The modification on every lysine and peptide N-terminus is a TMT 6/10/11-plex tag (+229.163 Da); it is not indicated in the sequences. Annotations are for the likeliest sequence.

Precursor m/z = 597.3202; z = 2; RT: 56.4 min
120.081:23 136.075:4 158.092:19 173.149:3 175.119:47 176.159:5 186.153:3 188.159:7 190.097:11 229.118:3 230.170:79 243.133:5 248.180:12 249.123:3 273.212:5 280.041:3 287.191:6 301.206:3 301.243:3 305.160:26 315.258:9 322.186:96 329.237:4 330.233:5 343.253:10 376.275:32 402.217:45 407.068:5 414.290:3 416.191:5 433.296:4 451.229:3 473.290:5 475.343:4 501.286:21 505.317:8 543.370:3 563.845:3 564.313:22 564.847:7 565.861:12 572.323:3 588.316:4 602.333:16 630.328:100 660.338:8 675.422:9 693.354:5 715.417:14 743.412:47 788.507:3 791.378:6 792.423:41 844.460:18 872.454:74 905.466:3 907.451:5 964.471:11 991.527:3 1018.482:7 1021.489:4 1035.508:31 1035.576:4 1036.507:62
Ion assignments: y1 at 175.12 | y2 at 322.19 | y3 at 451.23 | y4 at 564.31 | y5 at 693.35 | y6 at 792.42 | y7 at 907.45 | b1 at 287.19 | b2 at 402.22 | b3 at 501.29 | b4 at 630.33 | b5 at 743.41 | b6 at 872.45 | y1-NH3 at 158.09 | y2-NH3 at 305.16 | a3 at 473.29 | a4 at 602.33 | a5 at 715.42 | a6 at 844.46 | prec-H2O++ at 588.32 | int VE at 229.12 | int EL at 243.13 | immonium F at 120.08 | whole tag at 230.17
Best match: GDVELEFR - 99%
PTMs: only the fixed ones
Calculated monoisotopic mass: 1192.6291 Da
Error: -2.7 ppm
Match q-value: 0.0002
From protein: Cubilin 2 (Cubn2, Q9VTP0)
Location: 3315-3322
Measured neutral mass: 1192.626 Da

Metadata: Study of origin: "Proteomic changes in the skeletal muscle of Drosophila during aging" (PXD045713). Organism: Drosophila melanogaster. Conditions of this sample: run type: fraction series; strain: w1118; material: thorax (skeletal muscle), male; mixed conditions: age 1 week and 8 weeks; fraction: 2. Cleaved with trypsin. These are HCD spectra acquired on Orbitrap Fusion.